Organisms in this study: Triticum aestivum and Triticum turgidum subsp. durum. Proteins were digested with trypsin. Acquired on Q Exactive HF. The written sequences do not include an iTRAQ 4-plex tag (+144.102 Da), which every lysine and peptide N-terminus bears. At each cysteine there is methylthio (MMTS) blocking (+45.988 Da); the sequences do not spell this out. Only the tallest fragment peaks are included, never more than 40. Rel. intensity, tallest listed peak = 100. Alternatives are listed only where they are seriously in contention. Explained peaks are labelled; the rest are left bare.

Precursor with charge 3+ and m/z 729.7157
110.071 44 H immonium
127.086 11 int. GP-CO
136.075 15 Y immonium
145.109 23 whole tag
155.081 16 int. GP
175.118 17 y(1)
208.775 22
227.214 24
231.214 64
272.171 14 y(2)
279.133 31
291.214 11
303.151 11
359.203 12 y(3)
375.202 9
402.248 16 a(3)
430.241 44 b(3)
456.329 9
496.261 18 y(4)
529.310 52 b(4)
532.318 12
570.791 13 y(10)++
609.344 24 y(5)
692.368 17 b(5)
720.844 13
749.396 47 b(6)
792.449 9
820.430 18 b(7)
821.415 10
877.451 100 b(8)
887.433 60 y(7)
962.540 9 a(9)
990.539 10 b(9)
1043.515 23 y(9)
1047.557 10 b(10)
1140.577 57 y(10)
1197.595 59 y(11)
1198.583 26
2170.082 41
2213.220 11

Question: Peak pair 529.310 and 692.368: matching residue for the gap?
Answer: Taking the difference yields 163.058, in agreement with tyrosine (Y), residue mass 163.063.

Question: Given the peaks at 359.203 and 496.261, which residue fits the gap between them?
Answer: Spacing 137.058 -> histidine (H), residue mass 137.059.

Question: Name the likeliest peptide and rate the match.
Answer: EGVVYGAGIGPGVYDIHSPR
Estimated confidence: 0.99